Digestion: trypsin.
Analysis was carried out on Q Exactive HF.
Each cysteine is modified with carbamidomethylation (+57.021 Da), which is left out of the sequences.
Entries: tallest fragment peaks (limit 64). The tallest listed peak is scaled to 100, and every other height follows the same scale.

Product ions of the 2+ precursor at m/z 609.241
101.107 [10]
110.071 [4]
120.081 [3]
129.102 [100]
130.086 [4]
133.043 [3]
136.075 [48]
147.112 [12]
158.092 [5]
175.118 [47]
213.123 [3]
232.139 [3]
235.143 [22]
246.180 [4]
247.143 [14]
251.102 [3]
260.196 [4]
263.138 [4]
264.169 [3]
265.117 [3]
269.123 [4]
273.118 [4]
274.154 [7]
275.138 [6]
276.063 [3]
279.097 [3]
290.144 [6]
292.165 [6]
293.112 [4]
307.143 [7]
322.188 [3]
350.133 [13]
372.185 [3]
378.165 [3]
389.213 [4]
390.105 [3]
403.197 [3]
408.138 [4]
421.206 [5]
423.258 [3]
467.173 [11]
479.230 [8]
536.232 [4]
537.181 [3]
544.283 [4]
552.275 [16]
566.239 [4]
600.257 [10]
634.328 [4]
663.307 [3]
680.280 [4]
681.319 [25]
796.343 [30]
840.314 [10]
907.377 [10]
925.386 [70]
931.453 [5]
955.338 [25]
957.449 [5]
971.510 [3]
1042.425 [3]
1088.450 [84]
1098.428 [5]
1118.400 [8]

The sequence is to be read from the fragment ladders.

For precursor m/z 609.241 and charge 2+: neutral mass 1216.467 Da.

In the y series, reading runs from the C-terminus and begins at water plus a proton (19.018):
y1 147.112: +128.094 = K
y2 307.143: +160.031 = C(+57.02)
y3 467.173: +160.030 = C(+57.02)
y4 566.239: +99.066 = V
y5 680.280: +114.041 = N
y6 840.314: +160.034 = C(+57.02)
y7 955.338: +115.024 = D
y8 1118.400: +163.062 = Y
Spacing between the final y ion and MH+: 99.07 = V

The b series goes from the N-terminus, and its starting value is a proton (1.007):
b2 263.138: +262.131 = a gap that fits V + Y (order open)
b3 378.165: +115.027 = D

Match = VYDCNVCCK, mass (calc.) = 1216.468 Da.

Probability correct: 99%
Matched peaks: {"147.112": "y1", "307.143": "y2", "467.173": "y3", "566.239": "y4", "680.280": "y5", "840.314": "y6", "955.338": "y7", "1118.400": "y8", "263.138": "b2", "378.165": "b3", "129.102": "y1-H2O", "130.086": "y1-NH3", "235.143": "a2", "390.105": "int(DCN)", "101.107": "K immonium", "133.043": "C(cam) immonium", "136.075": "Y immonium"}
Another precursor seems to contribute: KYEDEYVDR, charge 2, m/z 608.78; its peaks: y1 175.118, y2 290.144, b2 292.165, y3 389.213, b3 421.206, b4 536.232, y4 552.275, y5 681.319, y6 796.343, y7 925.386, b8 1042.425, y8 1088.450